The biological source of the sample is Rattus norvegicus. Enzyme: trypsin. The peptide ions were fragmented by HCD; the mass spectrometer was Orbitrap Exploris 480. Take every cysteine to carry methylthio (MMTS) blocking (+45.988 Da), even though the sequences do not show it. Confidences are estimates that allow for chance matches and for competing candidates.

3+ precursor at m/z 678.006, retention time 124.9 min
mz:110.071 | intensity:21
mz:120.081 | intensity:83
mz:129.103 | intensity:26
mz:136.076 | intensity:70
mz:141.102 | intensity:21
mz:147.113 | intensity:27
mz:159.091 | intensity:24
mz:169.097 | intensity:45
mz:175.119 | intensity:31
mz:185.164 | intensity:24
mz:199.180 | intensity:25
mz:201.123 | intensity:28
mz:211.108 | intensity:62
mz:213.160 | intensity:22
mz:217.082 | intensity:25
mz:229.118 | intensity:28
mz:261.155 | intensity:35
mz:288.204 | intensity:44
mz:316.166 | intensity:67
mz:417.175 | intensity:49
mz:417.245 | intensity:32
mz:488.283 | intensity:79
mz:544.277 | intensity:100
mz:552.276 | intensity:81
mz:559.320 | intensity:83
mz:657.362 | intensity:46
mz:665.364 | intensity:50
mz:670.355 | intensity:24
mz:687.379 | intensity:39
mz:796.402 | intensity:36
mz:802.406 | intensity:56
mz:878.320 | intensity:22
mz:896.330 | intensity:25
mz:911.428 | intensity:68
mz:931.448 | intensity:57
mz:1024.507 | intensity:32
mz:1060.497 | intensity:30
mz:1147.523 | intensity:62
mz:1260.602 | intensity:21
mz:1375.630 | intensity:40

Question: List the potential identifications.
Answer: [Acetyl]-SVPAFIDISEEDQAAELR, probability 0.99

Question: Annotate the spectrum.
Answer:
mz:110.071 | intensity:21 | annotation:none
mz:120.081 | intensity:83 | annotation:imm F
mz:129.103 | intensity:26 | annotation:none
mz:136.076 | intensity:70 | annotation:none
mz:141.102 | intensity:21 | annotation:int PA-CO
mz:147.113 | intensity:27 | annotation:none
mz:159.091 | intensity:24 | annotation:none
mz:169.097 | intensity:45 | annotation:int PA
mz:175.119 | intensity:31 | annotation:y1+
mz:185.164 | intensity:24 | annotation:none
mz:199.180 | intensity:25 | annotation:none
mz:201.123 | intensity:28 | annotation:a2+
mz:211.108 | intensity:62 | annotation:b2-H2O+
mz:213.160 | intensity:22 | annotation:none
mz:217.082 | intensity:25 | annotation:int SE
mz:229.118 | intensity:28 | annotation:b2+
mz:261.155 | intensity:35 | annotation:none
mz:288.204 | intensity:44 | annotation:y2+
mz:316.166 | intensity:67 | annotation:int PAF
mz:417.175 | intensity:49 | annotation:none
mz:417.245 | intensity:32 | annotation:y3+
mz:488.283 | intensity:79 | annotation:y4+
mz:544.277 | intensity:100 | annotation:b5+
mz:552.276 | intensity:81 | annotation:none
mz:559.320 | intensity:83 | annotation:y5+
mz:657.362 | intensity:46 | annotation:b6+
mz:665.364 | intensity:50 | annotation:none
mz:670.355 | intensity:24 | annotation:y6-NH3+
mz:687.379 | intensity:39 | annotation:y6+
mz:796.402 | intensity:36 | annotation:none
mz:802.406 | intensity:56 | annotation:y7+
mz:878.320 | intensity:22 | annotation:none
mz:896.330 | intensity:25 | annotation:none
mz:911.428 | intensity:68 | annotation:none
mz:931.448 | intensity:57 | annotation:y8+
mz:1024.507 | intensity:32 | annotation:none
mz:1060.497 | intensity:30 | annotation:y9+
mz:1147.523 | intensity:62 | annotation:y10+
mz:1260.602 | intensity:21 | annotation:y11+
mz:1375.630 | intensity:40 | annotation:y12+

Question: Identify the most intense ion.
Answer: mz=544.277; ion=b5+; description=the first 5 residues (SVPAF), charge 1+

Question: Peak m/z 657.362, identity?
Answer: m/z 657.362 is assigned as b6+, that is, the first 6 residues (SVPAFI), charge 1+.

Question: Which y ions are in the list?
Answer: y1, y2, y3, y4, y5, y6, y7, y8, y9, y10, y11 and y12.

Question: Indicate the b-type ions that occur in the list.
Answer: b2, b5 and b6.